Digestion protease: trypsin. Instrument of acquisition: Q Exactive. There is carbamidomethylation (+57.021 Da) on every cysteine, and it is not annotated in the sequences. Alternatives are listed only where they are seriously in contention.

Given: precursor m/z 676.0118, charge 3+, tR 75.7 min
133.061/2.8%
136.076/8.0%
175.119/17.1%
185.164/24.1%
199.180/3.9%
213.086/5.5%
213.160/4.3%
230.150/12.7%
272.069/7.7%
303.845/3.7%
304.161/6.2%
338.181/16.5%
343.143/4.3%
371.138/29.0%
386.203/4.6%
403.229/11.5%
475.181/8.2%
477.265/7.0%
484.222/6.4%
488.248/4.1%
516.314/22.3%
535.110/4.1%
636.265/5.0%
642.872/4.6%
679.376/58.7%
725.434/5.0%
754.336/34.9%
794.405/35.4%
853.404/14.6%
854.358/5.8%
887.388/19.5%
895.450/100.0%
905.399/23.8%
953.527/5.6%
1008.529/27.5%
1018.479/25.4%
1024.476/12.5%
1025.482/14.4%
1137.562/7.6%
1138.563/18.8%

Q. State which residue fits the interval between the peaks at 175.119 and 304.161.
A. The residue mass of glutamate (E) is 129.043, which matches the gap of 129.042.

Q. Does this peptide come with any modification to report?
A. No, nothing to report.

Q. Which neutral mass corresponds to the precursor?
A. By the relation M = (m/z − 1.00728) × 3, M is 2025.014 Da.

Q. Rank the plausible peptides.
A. TKPDFDGGSIITDYLVER
Probability: 99%

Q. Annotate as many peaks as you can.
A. 175.119 is y1 +R, 304.161 is y2 +E, 403.229 is y3 +V, 516.314 is y4 +L, 679.376 is y5 +Y, 794.405 is y6 +D, 895.450 is y7 +T, 1008.529 is y8 +I, 230.150 is b2 +TK, 905.399 is b9, 1018.479 is b10 +I, 386.203 is y3-NH3, 887.388 is b9-H2O, 185.164 is int LV-CO, 213.086 is int PD, 213.160 is int LV, 475.181 is int PDFD, 488.248 is int KPDF, 136.076 is immonium Y